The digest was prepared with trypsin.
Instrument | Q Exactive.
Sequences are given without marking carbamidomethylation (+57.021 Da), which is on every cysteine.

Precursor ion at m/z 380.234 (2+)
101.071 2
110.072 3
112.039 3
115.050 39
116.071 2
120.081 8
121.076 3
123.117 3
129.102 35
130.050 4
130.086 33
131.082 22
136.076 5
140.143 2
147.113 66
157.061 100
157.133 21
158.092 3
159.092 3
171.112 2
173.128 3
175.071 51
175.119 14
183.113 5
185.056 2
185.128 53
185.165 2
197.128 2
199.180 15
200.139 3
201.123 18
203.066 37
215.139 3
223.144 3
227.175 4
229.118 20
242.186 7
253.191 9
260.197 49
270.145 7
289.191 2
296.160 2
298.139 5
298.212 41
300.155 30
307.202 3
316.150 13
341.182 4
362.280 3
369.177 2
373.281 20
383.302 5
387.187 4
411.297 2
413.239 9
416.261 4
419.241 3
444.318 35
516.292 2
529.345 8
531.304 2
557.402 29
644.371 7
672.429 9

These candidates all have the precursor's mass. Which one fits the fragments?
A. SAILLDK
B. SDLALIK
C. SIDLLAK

It is B, SDLALIK.

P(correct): 0.99
Peak identities:
129.102: y1-H2O
130.086: y1-NH3
147.113: y1
175.071: a2
185.056: b2-H2O
203.066: b2
242.186: y2-H2O
260.197: y2
298.139: b3-H2O
298.212: internal LAL
300.155: internal DLA
316.150: b3
369.177: b4-H2O
373.281: y3
387.187: b4
411.297: internal LALI
413.239: internal DLAL
444.318: y4
557.402: y5
672.429: y6